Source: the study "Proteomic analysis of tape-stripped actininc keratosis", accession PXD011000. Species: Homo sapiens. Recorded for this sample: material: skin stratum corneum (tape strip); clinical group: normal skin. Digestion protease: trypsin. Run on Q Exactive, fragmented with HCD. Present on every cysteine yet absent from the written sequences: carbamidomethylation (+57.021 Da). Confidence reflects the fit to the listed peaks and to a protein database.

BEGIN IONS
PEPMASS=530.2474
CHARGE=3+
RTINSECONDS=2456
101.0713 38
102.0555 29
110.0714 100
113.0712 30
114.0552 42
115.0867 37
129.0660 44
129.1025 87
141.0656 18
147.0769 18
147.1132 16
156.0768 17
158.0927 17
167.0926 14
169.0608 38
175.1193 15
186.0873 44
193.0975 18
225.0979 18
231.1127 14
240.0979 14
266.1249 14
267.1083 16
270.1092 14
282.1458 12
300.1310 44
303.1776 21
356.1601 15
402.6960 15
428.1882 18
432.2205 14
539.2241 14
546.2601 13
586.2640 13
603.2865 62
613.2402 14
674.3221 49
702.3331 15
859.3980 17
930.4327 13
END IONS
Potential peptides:
  GQGAHHAAGQAGNEAGR (confidence 99%)
Modifications: none
Chemical formula: C62H97N27O23
Calculated monoisotopic mass: 1587.7251 Da
Mass error: -2.9 ppm
Backbone bonds with an ion: 9 of 16
Species: Homo sapiens
Peptide ends: one end was not made by the enzyme
Peak identities: 101.07: Imm-Q | 102.06: Imm-E | 110.07: Imm-H | 129.07: int. GA | 158.09: a2 | 169.06: b2-NH3 | 175.12: y1 | 186.09: b2 | 225.10: b3-H2O | 266.12: int. GAH | 303.18: y3 | 432.22: y4 | 546.26: y5 | 586.26: y6-NH3 | 603.29: y6 | 674.32: y7 | 702.33: y15++ | 859.40: y9 | 930.43: y10